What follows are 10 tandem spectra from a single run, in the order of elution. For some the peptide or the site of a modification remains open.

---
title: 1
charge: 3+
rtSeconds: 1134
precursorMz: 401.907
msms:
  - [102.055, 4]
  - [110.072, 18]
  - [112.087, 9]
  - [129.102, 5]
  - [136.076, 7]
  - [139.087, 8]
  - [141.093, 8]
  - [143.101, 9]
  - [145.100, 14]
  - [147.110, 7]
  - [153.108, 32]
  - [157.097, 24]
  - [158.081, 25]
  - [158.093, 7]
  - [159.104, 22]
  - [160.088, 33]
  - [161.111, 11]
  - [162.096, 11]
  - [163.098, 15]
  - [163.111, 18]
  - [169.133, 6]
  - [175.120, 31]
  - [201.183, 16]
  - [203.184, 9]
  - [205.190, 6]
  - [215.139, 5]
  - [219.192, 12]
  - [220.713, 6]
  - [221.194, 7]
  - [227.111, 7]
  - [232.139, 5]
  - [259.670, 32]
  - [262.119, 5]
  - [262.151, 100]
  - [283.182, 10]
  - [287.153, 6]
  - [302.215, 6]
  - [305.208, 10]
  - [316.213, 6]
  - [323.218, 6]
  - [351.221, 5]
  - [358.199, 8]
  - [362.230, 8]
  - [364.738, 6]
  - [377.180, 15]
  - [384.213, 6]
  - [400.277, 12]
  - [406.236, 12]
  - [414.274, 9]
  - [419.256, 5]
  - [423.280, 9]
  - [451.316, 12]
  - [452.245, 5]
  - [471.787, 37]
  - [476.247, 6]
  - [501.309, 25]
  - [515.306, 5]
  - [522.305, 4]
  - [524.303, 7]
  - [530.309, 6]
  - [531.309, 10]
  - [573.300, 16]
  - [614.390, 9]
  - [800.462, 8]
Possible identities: {"(itraq8)-GRIPVN(deam)SR": 0.99}
Modified residues: an iTRAQ 8-plex tag on the N-terminus and deamidation on N6
Calculated mass: 1202.7038 Da
Explained intensity: 40%
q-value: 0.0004
Fragment assignments: 112.087 is R-NH3 immonium, 158.093 is y(1)-NH3, 175.120 is y(1), 259.670 is b(2)^2, 262.151 is y(2), 287.153 is y(5)^2, 316.213 is b(3)^2, 362.230 is b(1), 364.738 is b(4)^2, 377.180 is y(3), 414.274 is b(5)^2, 471.787 is b(6)^2, 476.247 is y(4), 501.309 is b(2)-NH3, 515.306 is b(7)^2, 573.300 is y(5), 614.390 is b(3)-NH3

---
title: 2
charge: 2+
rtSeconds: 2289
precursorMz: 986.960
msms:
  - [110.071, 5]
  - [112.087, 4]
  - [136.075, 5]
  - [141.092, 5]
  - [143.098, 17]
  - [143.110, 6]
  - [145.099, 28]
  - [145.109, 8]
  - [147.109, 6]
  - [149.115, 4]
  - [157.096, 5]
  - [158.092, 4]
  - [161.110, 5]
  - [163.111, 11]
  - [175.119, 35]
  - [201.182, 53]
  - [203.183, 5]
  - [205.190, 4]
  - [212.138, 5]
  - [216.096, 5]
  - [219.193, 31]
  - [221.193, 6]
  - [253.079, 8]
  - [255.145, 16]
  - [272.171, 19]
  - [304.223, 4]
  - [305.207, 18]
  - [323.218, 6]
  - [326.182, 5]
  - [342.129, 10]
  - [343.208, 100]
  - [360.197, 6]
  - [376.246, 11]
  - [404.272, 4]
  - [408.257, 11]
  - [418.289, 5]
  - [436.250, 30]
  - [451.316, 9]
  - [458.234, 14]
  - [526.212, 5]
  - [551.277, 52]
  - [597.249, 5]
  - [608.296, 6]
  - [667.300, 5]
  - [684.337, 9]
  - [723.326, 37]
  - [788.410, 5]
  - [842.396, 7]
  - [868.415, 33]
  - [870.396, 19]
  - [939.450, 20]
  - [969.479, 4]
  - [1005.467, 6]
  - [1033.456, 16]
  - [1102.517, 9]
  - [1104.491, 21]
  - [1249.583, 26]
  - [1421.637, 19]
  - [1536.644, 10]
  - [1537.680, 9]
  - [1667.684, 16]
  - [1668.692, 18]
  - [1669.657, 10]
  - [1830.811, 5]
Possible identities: {"(itraq8)-MDGDFYAPSPEDAPR picked at isotope +1": 0.99}
Modified residues: an iTRAQ 8-plex tag on the N-terminus
Calculated mass: 1970.8987 Da
Explained intensity: 62%
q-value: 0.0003
Fragment assignments: 112.087 is R-NH3 immonium, 136.075 is Y immonium, 158.092 is y(1)-NH3, 175.119 is y(1), 255.145 is y(2)-NH3, 272.171 is y(2), 326.182 is y(3)-NH3, 342.129 is PED internal, 343.208 is y(3), 408.257 is a(1), 436.250 is b(1), 458.234 is y(4), 526.212 is PSPED internal, 551.277 is b(2), 597.249 is PSPEDA internal, 608.296 is b(3), 667.300 is y(6)-NH3, 684.337 is y(6), 723.326 is b(4), 842.396 is a(5), 868.415 is y(8), 870.396 is b(5), 939.450 is y(9), 1005.467 is a(6), 1033.456 is b(6), 1102.517 is y(10), 1104.491 is b(7), 1249.583 is y(11), 1421.637 is y(13), 1536.644 is y(14)

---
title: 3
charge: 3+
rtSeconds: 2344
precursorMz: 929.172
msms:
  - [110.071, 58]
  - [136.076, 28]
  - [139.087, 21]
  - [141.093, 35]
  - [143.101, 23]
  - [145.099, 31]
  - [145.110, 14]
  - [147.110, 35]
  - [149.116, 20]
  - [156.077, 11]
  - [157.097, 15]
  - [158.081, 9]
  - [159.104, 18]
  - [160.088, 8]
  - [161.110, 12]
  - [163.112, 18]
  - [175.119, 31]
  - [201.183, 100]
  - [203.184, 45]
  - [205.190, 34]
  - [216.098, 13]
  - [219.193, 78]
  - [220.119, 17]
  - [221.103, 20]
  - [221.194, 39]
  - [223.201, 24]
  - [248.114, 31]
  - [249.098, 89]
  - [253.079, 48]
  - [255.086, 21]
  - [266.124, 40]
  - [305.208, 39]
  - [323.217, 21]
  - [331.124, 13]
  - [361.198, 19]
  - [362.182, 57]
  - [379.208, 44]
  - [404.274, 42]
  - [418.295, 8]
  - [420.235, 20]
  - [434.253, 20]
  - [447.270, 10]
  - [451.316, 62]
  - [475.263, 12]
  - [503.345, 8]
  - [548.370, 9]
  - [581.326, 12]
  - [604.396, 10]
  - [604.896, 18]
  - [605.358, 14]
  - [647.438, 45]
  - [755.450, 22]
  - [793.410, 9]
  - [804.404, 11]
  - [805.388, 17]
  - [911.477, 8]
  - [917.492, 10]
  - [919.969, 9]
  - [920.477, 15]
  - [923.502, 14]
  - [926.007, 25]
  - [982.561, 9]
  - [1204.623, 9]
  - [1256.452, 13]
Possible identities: {"QHLLSQDLPEDWDK(itraq8)EPVK(itraq8)": 0.90}
Modified residues: an iTRAQ 8-plex tag on K14 and an iTRAQ 8-plex tag on K18
Calculated mass: 2784.4908 Da
Explained intensity: 36%
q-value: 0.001
Fragment assignments: 110.071 is H immonium, 248.114 is b(2)-H2O, 249.098 is b(2)-NH3, 266.124 is b(2), 331.124 is SQD internal, 361.198 is b(3)-H2O, 362.182 is b(3)-NH3, 379.208 is b(3), 451.316 is y(1), 475.263 is b(4)-NH3, 604.896 is y(5)^2, 647.438 is y(3), 755.450 is y(7)^2, 804.404 is b(7)-H2O, 805.388 is b(7)-NH3, 917.492 is b(8)-H2O, 923.502 is precursor-NH3^3, 926.007 is y(10)^2, 982.561 is y(11)^2

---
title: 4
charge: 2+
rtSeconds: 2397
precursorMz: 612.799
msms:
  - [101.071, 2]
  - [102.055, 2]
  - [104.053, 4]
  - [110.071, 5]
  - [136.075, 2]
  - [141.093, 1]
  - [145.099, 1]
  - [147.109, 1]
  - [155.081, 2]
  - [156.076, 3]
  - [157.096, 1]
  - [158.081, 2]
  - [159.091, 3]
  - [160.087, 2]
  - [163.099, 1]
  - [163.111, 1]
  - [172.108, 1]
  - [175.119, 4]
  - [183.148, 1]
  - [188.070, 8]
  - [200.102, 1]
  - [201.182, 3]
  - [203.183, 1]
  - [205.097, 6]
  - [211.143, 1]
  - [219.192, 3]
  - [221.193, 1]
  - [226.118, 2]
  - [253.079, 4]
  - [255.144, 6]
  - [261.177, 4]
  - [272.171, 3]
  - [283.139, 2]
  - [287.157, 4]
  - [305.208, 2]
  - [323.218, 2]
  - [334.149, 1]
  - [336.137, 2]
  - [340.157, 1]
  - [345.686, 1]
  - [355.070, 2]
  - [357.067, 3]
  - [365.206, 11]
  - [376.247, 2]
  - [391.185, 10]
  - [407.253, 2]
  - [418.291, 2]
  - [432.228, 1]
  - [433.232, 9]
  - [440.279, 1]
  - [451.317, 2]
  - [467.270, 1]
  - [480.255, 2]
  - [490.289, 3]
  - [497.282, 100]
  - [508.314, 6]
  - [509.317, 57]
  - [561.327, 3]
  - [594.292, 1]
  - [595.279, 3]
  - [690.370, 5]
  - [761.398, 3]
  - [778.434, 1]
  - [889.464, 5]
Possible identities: {"(itraq8)-ANAEAQMW": 0.90}
Modified residues: an iTRAQ 8-plex tag on the N-terminus
Calculated mass: 1223.5912 Da
Explained intensity: 10%
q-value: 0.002
Fragment assignments: 101.071 is Q immonium, 102.055 is E immonium, 104.053 is M immonium, 159.091 is W immonium, 205.097 is y(1), 336.137 is y(2), 376.247 is b(1), 490.289 is b(2), 561.327 is b(3), 690.370 is b(4), 889.464 is b(6)

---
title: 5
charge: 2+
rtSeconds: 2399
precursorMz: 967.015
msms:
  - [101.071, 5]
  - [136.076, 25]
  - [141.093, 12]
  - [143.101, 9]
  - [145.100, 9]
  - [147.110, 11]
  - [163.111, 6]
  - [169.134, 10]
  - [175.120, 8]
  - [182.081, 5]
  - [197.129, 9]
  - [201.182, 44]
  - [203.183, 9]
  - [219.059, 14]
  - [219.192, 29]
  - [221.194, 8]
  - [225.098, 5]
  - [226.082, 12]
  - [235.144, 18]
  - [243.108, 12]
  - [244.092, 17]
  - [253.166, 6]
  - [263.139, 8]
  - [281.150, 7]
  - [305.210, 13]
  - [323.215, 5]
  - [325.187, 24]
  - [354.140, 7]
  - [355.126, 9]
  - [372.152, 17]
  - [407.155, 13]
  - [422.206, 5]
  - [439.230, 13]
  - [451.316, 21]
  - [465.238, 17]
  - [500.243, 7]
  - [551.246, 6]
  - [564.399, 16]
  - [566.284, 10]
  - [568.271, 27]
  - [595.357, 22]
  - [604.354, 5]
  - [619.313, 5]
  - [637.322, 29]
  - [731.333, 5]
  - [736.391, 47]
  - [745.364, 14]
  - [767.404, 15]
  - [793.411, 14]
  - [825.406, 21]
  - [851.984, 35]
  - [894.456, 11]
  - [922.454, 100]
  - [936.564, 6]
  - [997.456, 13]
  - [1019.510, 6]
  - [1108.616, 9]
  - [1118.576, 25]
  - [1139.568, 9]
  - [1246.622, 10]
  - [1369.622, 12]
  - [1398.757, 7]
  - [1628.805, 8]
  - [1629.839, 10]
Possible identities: {"DDIRLPDGDLGSDIK(itraq8)": 0.85}
Modified residues: an iTRAQ 8-plex tag on K15
Calculated mass: 1932.0107 Da
Explained intensity: 16%
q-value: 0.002
Fragment assignments: 305.210 is whole tag, 451.316 is y(1), 500.243 is b(4), 564.399 is y(2), 825.406 is b(7), 851.984 is y(13)^2, 936.564 is y(6), 997.456 is b(9), 1108.616 is y(8), 1369.622 is b(13)

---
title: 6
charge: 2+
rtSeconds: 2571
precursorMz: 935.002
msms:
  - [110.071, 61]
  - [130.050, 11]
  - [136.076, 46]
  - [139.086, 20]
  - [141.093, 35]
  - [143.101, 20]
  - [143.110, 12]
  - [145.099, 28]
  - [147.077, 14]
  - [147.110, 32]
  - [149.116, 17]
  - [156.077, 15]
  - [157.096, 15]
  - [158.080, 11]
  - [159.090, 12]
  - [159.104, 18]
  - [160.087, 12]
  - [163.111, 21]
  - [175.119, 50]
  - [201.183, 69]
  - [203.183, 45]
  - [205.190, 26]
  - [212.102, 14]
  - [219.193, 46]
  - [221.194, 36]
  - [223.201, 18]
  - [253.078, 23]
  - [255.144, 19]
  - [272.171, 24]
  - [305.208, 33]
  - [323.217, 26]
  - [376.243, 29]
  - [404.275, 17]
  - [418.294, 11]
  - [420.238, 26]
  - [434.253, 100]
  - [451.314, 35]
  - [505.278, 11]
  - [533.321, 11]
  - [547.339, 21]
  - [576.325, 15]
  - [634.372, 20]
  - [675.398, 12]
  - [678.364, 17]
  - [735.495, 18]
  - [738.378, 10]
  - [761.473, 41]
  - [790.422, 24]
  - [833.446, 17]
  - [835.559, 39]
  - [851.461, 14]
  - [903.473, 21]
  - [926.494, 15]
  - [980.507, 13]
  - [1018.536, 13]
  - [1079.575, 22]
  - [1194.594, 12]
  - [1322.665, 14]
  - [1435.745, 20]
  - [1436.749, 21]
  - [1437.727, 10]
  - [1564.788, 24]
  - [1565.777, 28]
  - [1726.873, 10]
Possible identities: not identified

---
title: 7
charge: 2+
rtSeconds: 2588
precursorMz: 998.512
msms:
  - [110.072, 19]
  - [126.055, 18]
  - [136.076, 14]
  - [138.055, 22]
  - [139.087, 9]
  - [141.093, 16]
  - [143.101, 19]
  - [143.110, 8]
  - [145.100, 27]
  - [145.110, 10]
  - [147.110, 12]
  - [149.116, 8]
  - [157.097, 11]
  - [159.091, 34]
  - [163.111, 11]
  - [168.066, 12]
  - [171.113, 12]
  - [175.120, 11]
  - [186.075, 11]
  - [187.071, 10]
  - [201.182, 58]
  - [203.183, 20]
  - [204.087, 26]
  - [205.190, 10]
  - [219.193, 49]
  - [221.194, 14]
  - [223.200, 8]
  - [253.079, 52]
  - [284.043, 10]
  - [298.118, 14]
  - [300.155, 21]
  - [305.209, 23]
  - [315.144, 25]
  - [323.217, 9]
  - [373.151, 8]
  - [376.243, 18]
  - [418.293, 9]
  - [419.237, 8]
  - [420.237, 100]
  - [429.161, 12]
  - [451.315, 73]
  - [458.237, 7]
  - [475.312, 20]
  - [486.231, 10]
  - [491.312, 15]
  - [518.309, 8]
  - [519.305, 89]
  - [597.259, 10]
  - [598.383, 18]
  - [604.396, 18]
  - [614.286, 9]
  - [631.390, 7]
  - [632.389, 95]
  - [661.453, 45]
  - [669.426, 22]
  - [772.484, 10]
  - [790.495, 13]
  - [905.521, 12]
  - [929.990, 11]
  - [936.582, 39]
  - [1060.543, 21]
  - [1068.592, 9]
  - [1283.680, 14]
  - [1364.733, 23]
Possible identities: {"LGEWQVNTYDEPLK(itraq8)": 0.99}
Modified residues: an iTRAQ 8-plex tag on K14
Calculated mass: 1995.0256 Da
Explained intensity: 25%
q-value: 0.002
Fragment assignments: 136.076 is Y immonium, 159.091 is W immonium, 171.113 is b(2), 300.155 is b(3), 305.209 is whole tag, 373.151 is GEW internal, 451.315 is y(1), 458.237 is a(4), 486.231 is b(4), 597.259 is b(5)-NH3, 614.286 is b(5), 661.453 is y(3), 772.484 is y(4)-H2O, 790.495 is y(4), 905.521 is y(5), 1068.592 is y(6), 1283.680 is y(8), 1364.733 is y(9)-H2O

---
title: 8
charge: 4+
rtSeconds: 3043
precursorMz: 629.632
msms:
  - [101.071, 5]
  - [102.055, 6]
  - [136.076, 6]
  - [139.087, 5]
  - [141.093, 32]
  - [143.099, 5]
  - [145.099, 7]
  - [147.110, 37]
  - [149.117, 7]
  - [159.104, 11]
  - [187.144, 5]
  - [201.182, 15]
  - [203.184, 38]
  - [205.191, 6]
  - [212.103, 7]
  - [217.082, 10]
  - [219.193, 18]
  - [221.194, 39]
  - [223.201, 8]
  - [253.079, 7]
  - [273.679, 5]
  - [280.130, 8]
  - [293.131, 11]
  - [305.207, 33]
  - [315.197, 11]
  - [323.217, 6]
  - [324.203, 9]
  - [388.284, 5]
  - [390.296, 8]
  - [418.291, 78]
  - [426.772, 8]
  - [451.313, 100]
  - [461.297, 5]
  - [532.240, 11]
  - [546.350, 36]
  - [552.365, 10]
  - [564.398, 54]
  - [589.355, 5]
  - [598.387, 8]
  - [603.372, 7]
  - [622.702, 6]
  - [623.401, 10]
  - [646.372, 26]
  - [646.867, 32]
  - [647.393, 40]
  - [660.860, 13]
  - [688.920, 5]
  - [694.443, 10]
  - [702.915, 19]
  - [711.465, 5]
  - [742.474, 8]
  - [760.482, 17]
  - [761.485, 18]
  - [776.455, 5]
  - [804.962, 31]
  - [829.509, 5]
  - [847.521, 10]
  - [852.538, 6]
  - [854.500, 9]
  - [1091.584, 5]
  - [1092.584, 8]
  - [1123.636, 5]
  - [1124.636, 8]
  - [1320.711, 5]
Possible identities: {"(itraq8)-K(itraq8)DPEVNLFGVIAATK(itraq8) picked at isotope +1": 0.99}
Modified residues: an iTRAQ 8-plex tag on the N-terminus, an iTRAQ 8-plex tag on K1 and an iTRAQ 8-plex tag on K15
Calculated mass: 2513.4985 Da
Explained intensity: 28%
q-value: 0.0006
Fragment assignments: 102.055 is E immonium, 426.772 is b(2)^2, 451.313 is y(1), 552.365 is y(2), 589.355 is b(5)^2, 603.372 is y(9)-H2O^2, 623.401 is y(3), 646.372 is b(6)^2, 646.867 is b(6)^2 M+1, 694.443 is y(4), 702.915 is b(7)^2, 776.455 is b(8)^2, 804.962 is b(9)^2, 852.538 is b(2), 854.500 is b(10)^2

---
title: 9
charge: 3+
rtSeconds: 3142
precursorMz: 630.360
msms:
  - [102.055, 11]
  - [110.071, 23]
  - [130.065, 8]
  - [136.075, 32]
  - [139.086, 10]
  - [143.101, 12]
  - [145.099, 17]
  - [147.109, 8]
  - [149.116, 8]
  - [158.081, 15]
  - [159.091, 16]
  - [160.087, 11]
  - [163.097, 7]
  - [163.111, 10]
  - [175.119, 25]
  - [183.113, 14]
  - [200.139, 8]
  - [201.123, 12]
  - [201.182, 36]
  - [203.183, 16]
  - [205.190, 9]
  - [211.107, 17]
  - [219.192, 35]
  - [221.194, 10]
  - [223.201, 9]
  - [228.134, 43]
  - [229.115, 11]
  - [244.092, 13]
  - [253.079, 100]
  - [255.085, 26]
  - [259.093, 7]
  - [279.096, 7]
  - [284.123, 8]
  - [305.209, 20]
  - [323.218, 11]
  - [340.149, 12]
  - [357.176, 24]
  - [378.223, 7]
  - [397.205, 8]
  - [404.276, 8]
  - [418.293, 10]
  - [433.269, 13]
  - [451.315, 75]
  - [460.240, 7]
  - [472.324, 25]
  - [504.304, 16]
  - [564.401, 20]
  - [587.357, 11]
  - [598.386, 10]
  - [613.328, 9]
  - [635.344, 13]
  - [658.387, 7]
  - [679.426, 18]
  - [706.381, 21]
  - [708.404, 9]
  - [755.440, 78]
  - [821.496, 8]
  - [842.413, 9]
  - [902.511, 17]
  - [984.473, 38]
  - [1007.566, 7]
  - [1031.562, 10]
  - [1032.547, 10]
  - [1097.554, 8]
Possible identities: {"(itraq8)-QAMAYDLLDIK(itraq8)": 0.99}
Modified residues: an iTRAQ 8-plex tag on the N-terminus and an iTRAQ 8-plex tag on K11
Calculated mass: 1888.0589 Da
Explained intensity: 24%
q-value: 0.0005
Fragment assignments: 136.075 is Y immonium, 305.209 is whole tag, 433.269 is b(1), 451.315 is y(1), 504.304 is b(2), 564.401 is y(2), 635.344 is b(3), 679.426 is y(3), 706.381 is b(4), 984.473 is b(6), 1097.554 is b(7)

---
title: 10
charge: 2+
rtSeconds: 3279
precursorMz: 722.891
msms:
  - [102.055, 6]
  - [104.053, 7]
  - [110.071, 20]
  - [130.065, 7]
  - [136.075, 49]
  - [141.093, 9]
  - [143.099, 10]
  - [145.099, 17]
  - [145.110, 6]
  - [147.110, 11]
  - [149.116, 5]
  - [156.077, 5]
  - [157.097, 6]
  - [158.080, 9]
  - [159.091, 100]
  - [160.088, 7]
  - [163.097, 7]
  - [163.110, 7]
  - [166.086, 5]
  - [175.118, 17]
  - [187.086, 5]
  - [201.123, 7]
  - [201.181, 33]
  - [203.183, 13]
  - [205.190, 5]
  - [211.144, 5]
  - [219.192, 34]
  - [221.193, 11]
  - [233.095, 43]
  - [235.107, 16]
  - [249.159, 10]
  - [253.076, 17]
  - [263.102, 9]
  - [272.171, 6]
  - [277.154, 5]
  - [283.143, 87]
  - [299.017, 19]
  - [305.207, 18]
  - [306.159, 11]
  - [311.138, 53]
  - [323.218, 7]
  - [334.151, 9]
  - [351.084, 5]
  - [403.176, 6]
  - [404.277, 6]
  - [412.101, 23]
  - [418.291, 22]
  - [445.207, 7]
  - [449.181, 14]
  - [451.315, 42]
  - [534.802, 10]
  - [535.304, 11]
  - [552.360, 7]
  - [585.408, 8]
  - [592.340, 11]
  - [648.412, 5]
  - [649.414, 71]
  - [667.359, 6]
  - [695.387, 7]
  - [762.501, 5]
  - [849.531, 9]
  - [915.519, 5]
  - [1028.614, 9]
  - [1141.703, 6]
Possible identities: {"DFWFSLPTK(itraq8)": 0.99}
Modified residues: an iTRAQ 8-plex tag on K9
Calculated mass: 1443.7705 Da
Explained intensity: 27%
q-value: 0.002
Fragment assignments: 159.091 is W immonium, 235.107 is a(2), 263.102 is b(2), 449.181 is b(3), 451.315 is y(1), 552.360 is y(2), 649.414 is y(3), 762.501 is y(4), 849.531 is y(5)

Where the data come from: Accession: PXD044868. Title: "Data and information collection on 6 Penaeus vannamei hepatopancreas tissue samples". Organism of origin: Penaeus vannamei. Sample conditions: material: hepatopancreas; treatment: white spot syndrome virus infection; time: 12 h post infection. Cleaved with trypsin. MS instrument: Q Exactive HF.